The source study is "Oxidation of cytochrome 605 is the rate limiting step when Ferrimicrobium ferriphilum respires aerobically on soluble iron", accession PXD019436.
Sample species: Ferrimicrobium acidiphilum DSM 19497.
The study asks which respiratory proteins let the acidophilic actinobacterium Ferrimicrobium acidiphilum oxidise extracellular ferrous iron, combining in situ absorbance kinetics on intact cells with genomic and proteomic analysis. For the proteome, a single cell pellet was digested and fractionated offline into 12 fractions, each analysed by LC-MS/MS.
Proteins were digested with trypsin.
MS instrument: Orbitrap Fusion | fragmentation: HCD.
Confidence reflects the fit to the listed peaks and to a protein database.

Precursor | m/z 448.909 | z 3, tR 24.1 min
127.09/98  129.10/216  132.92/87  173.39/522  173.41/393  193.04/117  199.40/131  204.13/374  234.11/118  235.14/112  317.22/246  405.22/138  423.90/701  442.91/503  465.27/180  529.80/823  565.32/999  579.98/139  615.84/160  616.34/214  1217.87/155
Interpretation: GGTAEDRQ[+0.9840]VILGK
Conf.: fairly high
Modifications: deamidation on Q8
Molecular formula: C56H97N17O21
Theoretical neutral mass: 1343.7045 Da
Intensity explained: 58%
Cleavages seen: 6 of 12
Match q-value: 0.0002
Protein match: Putative methyltransferase YcgJ (ycgJ, A0A0D8FXX4)
Residues: 157-169
Neutral mass: 1343.705 Da
Order taken from the database: D6-I10, G12-K13
Marked peaks: 129.10 [y1-18], 204.13 [y2], 317.22 [y3], 442.91 [precursor-18^3], 465.27 [y8^2], 529.80 [y9^2], 565.32 [y10^2], 615.84 [y11^2], 616.34 [y11^2 isotope]